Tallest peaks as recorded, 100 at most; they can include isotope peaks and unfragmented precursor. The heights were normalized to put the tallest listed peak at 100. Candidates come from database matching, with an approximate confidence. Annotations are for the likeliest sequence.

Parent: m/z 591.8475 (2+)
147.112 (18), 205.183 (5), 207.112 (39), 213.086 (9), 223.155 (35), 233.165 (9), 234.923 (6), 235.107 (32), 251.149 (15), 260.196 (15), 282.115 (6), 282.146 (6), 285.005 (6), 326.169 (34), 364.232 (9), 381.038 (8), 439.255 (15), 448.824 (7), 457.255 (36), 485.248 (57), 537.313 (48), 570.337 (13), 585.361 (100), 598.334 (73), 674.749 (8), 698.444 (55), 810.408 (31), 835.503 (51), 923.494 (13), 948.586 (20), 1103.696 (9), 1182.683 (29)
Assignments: 147.11 (y1+); 260.20 (y2+); 585.36 (y5+); 698.44 (y6+); 835.50 (y7+); 948.59 (y8+); 235.11 (b2+); 485.25 (b4+); 598.33 (b5+); 810.41 (b7+); 923.49 (b8+); 207.11 (a2+); 457.26 (a4+); 570.34 (a5+); 1182.68 (p+); 213.09 (internal PD); 223.16 (internal LH-CO); 251.15 (internal LH); 326.17 (internal IPD); 364.23 (internal LHI); 439.26 (internal IPDI)
Candidate: AYLHIPDIIK (firm, 99%)
Precursor error: -0.3 ppm; Matched intensity: 86%; Backbone bonds with an ion: 7 of 9; Protein: Pyruvate carboxylase, mitochondrial (PC, P11498); Position in protein: 95-104; Cleavage: one end was not made by the enzyme; Order taken from the database: A1-Y2, P6-D7

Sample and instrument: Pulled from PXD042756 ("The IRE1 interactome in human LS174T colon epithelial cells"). The origin of the sample is Homo sapiens. Sample conditions: strain: LS174T; material: colon epithelial cell line. Proteins were subjected to digestion with trypsin. The measurements were made on Q Exactive. Fragment peaks have been charge-reduced to 1+ wherever their charge could be determined.